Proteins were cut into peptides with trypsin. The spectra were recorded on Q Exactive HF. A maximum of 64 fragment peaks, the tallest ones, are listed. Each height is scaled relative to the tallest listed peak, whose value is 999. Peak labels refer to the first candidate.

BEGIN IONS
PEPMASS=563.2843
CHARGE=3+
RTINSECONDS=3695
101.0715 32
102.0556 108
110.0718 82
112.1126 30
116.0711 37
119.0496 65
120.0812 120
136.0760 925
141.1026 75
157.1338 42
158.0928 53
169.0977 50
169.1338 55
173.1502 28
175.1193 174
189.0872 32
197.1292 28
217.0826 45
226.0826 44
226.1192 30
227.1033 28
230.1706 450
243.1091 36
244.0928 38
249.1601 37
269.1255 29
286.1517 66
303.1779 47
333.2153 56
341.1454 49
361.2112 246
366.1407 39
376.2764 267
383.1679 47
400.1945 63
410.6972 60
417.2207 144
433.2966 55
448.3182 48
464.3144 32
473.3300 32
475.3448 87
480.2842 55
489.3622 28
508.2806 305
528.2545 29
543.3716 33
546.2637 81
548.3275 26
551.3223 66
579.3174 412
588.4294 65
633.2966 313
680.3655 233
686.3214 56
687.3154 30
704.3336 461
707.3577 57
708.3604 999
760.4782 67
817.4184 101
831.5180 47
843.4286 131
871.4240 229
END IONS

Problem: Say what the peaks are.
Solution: 101.0715 [immonium Q], 102.0556 [immonium E], 120.0812 [immonium F], 136.0760 [immonium Y], 158.0928 [y1-NH3], 175.1193 [y1], 189.0872 [internal-SE-CO], 217.0826 [internal-SE], 226.0826 [internal-EN-H2O], 230.1706 [cleaved tag], 243.1091 [internal-NQ], 244.0928 [internal-EN], 286.1517 [y2-NH3], 303.1779 [y2], 333.2153 [a1], 361.2112 [b1], 400.1945 [y3-NH3], 417.2207 [y3], 480.2842 [a2], 508.2806 [b2], 528.2545 [y4-H2O], 546.2637 [y4], 551.3223 [a3], 579.3174 [b3], 633.2966 [y5], 680.3655 [a4], 686.3214 [y6-H2O], 704.3336 [y6], 708.3604 [b4], 817.4184 [y7], 843.4286 [a5], 871.4240 [b5]

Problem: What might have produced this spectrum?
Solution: (tmt)-MFAEYLASENQR
Posterior probability: 99%
Close rivals: -